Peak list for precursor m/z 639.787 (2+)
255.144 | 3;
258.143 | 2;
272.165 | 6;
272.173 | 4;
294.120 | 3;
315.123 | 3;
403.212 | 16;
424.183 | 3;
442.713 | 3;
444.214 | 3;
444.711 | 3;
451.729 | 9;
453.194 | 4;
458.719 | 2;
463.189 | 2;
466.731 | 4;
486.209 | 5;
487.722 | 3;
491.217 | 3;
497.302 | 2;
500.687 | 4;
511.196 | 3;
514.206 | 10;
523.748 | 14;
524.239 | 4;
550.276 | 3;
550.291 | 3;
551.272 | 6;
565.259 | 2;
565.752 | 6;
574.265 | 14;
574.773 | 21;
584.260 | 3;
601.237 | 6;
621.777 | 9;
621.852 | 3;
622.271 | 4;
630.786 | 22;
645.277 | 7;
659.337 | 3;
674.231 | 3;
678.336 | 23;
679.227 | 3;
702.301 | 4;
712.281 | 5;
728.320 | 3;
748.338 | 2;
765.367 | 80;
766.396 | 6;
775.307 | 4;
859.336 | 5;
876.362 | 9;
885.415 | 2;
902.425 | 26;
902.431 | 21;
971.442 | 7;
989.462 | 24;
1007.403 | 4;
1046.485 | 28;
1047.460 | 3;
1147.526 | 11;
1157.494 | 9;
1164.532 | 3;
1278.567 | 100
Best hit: MTGSHSQFMPR
ID confidence: 99%
Mods: none
Molecular formula: C53H83N17O16S2
Monoisotopic mass: 1277.5645 Da
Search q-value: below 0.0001
Precursor neutral mass: 1277.559 Da
Residues the ladder does not order: P10-R11
Explained peaks:
y2-NH3	255.144
y2	272.173
y3	403.212
y7-H2O++	442.713
a5	486.209
b5	514.206
y9++	523.748
y4	550.276
y10-H2O++	565.259
y10-NH3++	565.752
y10++	574.265
b6	601.237
p-H2O++	630.786
y5	678.336
b7-NH3	712.281
y6-NH3	748.338
y6	765.367
b8-NH3	859.336
b8	876.362
y7-NH3	885.415
y7	902.431
y8-H2O	971.442
y8	989.462
b9	1007.403
y9	1046.485
y10	1147.526
p	1278.567

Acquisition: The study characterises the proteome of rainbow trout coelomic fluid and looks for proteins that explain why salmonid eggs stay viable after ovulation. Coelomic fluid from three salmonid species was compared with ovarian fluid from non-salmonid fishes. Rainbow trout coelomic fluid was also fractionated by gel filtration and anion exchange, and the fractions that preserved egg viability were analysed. Digestion: trypsin. The mass spectrometer was timsTOF Pro.